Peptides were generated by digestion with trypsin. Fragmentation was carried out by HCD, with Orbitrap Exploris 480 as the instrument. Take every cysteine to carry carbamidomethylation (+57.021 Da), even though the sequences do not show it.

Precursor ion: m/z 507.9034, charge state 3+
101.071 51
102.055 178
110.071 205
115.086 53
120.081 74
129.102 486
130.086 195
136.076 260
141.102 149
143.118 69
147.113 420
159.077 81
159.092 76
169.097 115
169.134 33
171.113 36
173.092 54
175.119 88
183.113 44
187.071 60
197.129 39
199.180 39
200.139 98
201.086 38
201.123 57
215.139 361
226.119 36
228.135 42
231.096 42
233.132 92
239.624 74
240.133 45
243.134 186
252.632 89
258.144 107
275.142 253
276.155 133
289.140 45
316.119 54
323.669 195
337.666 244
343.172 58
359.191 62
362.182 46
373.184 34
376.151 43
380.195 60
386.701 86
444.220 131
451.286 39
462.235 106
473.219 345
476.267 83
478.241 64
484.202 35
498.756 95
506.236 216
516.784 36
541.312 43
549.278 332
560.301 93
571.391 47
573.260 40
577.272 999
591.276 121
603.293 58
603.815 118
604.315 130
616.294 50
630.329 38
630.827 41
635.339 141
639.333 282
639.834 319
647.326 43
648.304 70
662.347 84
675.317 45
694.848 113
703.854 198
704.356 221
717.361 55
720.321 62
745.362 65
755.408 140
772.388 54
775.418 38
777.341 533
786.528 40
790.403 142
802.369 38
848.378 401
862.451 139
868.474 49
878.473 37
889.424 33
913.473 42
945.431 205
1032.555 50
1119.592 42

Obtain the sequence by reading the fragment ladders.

With m/z 507.9034 and charge 3+, the precursor has a neutral mass of 1520.688 Da.

y series | from C-terminus | start H2O + H+ (19.018):
y1 147.113: +128.095 = K
y2 276.155: +129.042 = E
y3 462.235: +186.080 = W
y4 591.276: +129.041 = E
y5 720.321: +129.045 = E
y6 777.341: +57.020 = G
y7 848.378: +71.037 = A
y8 945.431: +97.053 = P
Final y -> MH+: 576.26 = unidentified residues

b ladder from the N-terminus, baseline proton = 1.007:
b ion 343.172: +342.165 = perhaps R + W (order unknown)
b ion 506.236: +163.064 = Y
b ion 577.272: +71.036 = A
b ion 745.362: +168.090 = perhaps A + P (order unknown)

The steps fix {342.165}YAPAGEEWEK, where a mass stands for residues that they leave open.

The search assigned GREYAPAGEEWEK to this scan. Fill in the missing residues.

The gap of 342.165 is GRE, calculated 342.165.
Its calculated mass is 1520.690 Da, and the precursor gives 1520.688.

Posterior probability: 99%
Annotated peaks:
577.272	b5
777.341	y6
129.102	y1-H2O
147.113	y1
848.378	y7
473.219	y8++
549.278	a5
136.076	Y immonium
337.666	b6++
506.236	b4
945.431	y8
130.086	y1-NH3
102.055	E immonium
276.155	y2
444.220	y3-H2O
591.276	y4
258.144	y2-H2O
462.235	y3
159.092	W immonium
745.362	b7
478.241	a4
720.321	y5
343.172	b3
240.133	internal-APA
289.140	b5++
226.119	internal-PAG
484.202	internal-PAGEE
373.184	b7++
Likely interfering peptide: IEASSGLSKEEIEK (3+), giving b2 243.134, y5 647.326, y6 775.418, y7 862.451, y9 1032.555, y10 1119.592